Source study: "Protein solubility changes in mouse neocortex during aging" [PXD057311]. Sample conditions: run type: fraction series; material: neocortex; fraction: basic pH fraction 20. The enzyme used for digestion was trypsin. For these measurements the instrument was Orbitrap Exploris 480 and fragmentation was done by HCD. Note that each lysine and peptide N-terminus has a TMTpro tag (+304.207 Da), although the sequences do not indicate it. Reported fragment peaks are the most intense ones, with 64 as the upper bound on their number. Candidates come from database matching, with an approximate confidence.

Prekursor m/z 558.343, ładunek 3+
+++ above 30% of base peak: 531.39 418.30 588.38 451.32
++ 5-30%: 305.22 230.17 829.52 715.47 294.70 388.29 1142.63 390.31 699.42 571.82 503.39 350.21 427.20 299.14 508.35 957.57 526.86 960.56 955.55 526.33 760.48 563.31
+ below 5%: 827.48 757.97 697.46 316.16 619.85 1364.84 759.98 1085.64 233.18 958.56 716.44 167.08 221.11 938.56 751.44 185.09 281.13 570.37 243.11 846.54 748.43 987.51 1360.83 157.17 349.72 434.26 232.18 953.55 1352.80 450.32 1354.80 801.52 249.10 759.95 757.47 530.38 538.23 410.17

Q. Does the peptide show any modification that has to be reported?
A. No, none to report.

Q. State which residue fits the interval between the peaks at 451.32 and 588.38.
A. It works out to 137.06, which fits histidine (H) (residue mass 137.06).

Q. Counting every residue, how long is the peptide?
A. A total of 9 residues.

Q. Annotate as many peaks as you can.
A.
531.39: b(2)
418.30: b(1)
588.38: y(2)
451.32: y(1)
305.22: whole tag
829.52: b(5)
715.47: b(4)
294.70: y(2)^2
1142.63: y(7)
390.31: a(1)
699.42: y(3)-17
571.82: y(7)^2
503.39: a(2)
350.21: y(3)-17^2
427.20: PSNQ internal
299.14: PSN internal
957.57: b(6)
563.31: y(7)-17^2
827.48: y(4)-17
697.46: b(4)-18
619.85: y(8)-17^2
1085.64: b(7)
958.56: y(5)
716.44: y(3)
167.08: PS-18 internal
185.09: PS internal
281.13: PSN-18 internal
570.37: y(2)-18
243.11: NQ internal
801.52: a(5)

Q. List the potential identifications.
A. LLPSNQQHK
Certainty: 99%
Competing matches: none

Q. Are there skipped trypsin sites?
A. Missed sites: 0.

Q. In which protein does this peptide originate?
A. Structural maintenance of chromosomes flexible hinge domain-containing protein 1 (Smchd1, Q6P5D8), residues 1311 to 1319.

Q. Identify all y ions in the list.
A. y1, y2, y3, y5 and y7.

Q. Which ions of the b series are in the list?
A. b1, b2, b4, b5, b6 and b7.